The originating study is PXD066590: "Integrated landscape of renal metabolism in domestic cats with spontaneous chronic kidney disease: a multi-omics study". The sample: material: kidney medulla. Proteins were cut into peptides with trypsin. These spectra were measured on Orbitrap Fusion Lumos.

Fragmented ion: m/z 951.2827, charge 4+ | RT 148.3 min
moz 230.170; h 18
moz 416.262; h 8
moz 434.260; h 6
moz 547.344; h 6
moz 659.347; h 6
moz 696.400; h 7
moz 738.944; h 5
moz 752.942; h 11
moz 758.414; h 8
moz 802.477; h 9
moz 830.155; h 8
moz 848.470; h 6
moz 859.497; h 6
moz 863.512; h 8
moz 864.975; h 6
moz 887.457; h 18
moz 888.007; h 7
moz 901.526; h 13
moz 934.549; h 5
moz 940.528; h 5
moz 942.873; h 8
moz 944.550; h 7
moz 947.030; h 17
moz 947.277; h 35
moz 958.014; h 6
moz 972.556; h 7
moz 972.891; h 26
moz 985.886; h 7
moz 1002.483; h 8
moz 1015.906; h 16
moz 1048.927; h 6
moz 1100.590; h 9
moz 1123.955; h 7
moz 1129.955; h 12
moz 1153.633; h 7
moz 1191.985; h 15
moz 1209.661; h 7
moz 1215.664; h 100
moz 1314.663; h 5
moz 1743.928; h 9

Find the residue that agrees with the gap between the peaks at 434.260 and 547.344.
The gap amounts to 113.084; the matching residue is leucine or isoleucine (L/I) at residue mass 113.084.

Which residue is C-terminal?
Arginine, R.

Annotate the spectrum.
m/z 230.170: whole tag
m/z 416.262: y4
m/z 434.260: b2
m/z 547.344: b3
m/z 659.347: y7
m/z 696.400: b9^2
m/z 752.942: b10^2
m/z 758.414: y8
m/z 802.477: b11^2
m/z 830.155: b17^3
m/z 848.470: b6
m/z 859.497: b12^2
m/z 864.975: y15^2
m/z 887.457: y9
m/z 888.007: b13^2
m/z 944.550: b14^2
m/z 947.030: precursor-NH3^4
m/z 947.277: precursor-NH3^4 13C
m/z 958.014: y16^2
m/z 972.556: b21^3
m/z 1002.483: y10
m/z 1314.663: y13

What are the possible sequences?
[TMT6plex]-GFLTAEEK[TMT6plex]GLVNGLWGK[TMT6plex]VNVDEVGGEALGR
How sure: very strong, 99%

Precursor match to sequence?
Expected m/z 951.2831; deviation -0.4 ppm.

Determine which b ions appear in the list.
b2, b3, b6, b9, b10, b11, b12, b13, b14, b17 and b21.